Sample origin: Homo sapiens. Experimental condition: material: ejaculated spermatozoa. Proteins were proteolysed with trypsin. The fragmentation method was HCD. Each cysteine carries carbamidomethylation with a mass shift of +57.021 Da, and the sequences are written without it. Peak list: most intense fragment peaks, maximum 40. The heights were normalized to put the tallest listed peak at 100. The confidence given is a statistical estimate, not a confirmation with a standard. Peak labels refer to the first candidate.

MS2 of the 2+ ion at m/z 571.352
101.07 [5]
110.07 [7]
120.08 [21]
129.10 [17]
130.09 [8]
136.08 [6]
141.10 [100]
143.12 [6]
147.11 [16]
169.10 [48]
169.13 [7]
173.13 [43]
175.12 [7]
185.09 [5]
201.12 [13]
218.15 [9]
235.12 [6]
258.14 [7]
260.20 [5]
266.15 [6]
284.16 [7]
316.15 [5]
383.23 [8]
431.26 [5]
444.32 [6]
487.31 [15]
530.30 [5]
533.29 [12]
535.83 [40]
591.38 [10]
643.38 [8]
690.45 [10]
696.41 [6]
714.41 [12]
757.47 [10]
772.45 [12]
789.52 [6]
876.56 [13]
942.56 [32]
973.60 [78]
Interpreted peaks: 141.10 [a2] | 973.60 [y9] | 169.10 [b2] | 535.83 [y10^2+] | 120.08 [imm F] | 129.10 [y1-H2O] | 147.11 [y1] | 487.31 [y9^2+] | 876.56 [y8] | 690.45 [y6] | 591.38 [y5] | 130.09 [y1-NH3] | 643.38 [int. PSVVFL] | 383.23 [int. PSVV] | 284.16 [int. PSV] | 444.32 [y4] | 266.15 [b3] | 789.52 [y7] | 185.09 [int. PS] | 260.20 [y2] | 530.30 [int. PSVVF] | 431.26 [int. VFLA]
Plausible peptides:
1) APPSVVFLALK (confident)
Calculated mass: 1140.6907 Da
Explained intensity: 68%
Protein match: Cilia- and flagella-associated protein 65 (CFAP65, Q6ZU64)
Protein positions: 1182-1192
Neutral mass: 1140.689 Da
Order not shown by the fragments: L8-A9